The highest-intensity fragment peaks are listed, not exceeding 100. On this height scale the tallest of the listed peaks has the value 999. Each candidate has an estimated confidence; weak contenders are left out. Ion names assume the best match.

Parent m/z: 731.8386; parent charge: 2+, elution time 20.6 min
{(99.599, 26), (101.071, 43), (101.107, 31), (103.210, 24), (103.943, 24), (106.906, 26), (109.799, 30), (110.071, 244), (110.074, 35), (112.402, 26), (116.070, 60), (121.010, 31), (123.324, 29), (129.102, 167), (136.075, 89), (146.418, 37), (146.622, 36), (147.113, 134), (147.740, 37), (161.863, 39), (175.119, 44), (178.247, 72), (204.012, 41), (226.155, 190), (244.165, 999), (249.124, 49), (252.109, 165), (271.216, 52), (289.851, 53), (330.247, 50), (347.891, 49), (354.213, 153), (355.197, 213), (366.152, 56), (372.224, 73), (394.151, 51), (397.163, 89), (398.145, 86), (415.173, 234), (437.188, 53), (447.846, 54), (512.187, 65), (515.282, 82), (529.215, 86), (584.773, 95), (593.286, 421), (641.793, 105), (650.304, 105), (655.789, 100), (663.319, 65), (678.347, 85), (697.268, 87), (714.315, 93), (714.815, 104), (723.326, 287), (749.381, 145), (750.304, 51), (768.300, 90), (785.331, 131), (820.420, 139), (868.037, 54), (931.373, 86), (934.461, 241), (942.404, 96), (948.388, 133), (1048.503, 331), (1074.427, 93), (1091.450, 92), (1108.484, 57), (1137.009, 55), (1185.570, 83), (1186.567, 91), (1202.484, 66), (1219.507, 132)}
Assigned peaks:
ion	m/z
y1	147.113
y2	244.165
y3	372.224
y4	515.282
y5	678.347
y6	749.381
y7	820.420
y8	934.461
y9	1048.503
y10	1185.570
y10++	593.286
y11++	650.304
b3	415.173
b4	529.215
b7	785.331
b8	948.388
b9	1091.450
b10	1219.507
y1-H2O	129.102
y2-H2O	226.155
y3-H2O	354.213
y3-NH3	355.197
y10-NH3++	584.773
y11-NH3++	641.793
b3-H2O	397.163
b3-NH3	398.145
b4-NH3	512.187
b6-NH3	697.268
b7-NH3	768.300
b8-NH3	931.373
b9-NH3	1074.427
b10-NH3	1202.484
precursor-NH3++	723.326
internal NH	252.109
internal NHN	366.152
internal HNNA	437.188
imm(Q)	101.071
imm(K)	101.107
imm(H)	110.071
imm(Y)	136.075
y10 isotope	1186.567
Peptide: YNHNNAAYE(+14.02)QPK
Match confidence: very likely, 90%
PTMs: methylation on E9 | Theoretical neutral mass: 1461.6637 Da | Precursor mass error: -0.7 ppm | Explained intensity: 79% | Cleavages seen: 11 of 11 | Precursor neutral mass: 1461.663 Da

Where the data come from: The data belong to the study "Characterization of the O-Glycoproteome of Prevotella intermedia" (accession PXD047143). The sample material stems from Prevotella intermedia ATCC 25611 = DSM 20706. Digestion enzyme: trypsin. Mass spectrometer: Orbitrap Fusion Lumos.